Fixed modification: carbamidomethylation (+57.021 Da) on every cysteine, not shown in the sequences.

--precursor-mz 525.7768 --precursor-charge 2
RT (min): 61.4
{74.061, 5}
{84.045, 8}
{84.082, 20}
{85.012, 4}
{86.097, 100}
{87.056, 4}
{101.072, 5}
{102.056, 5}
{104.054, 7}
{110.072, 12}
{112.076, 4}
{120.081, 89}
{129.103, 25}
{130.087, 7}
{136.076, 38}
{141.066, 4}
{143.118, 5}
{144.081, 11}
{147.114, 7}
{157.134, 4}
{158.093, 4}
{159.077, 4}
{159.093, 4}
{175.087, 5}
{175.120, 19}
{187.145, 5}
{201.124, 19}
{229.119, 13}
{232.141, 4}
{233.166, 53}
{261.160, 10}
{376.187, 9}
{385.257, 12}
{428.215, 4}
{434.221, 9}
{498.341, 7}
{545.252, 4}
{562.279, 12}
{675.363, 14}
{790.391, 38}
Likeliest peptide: FIDIQAMGR
Probability: 99%
Modified residues: none
Theoretical neutral mass: 1049.5328 Da
Precursor error: +5.9 ppm
Explained intensity: 69%
Cleavages seen: 6 of 8
Species: Kuenenia stuttgartiensis
Order taken from the database: F1-I2, A6-M7
Fragment matches: 84.045 [imm Q-NH3], 86.097 [imm L/I], 101.072 [imm Q], 104.054 [imm M], 120.081 [imm F], 158.093 [y1-NH3], 175.120 [y1], 201.124 [internal ID-CO], 229.119 [internal ID], 232.141 [y2], 233.166 [a2], 261.160 [b2], 376.187 [b3], 428.215 [internal DIQA], 434.221 [y4], 545.252 [y5-NH3], 562.279 [y5], 675.363 [y6], 790.391 [y7]

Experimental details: The study covers Candidatus Kuenenia stuttgartensis and Candidatus Brocadia sapporoensis. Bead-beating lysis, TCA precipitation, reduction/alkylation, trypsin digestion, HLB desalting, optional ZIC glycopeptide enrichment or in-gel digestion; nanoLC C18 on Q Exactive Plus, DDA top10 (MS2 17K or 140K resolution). Experimental condition: material: enrichment culture biomass. The proteins were cleaved with trypsin. For these spectra the fragmentation method was HCD.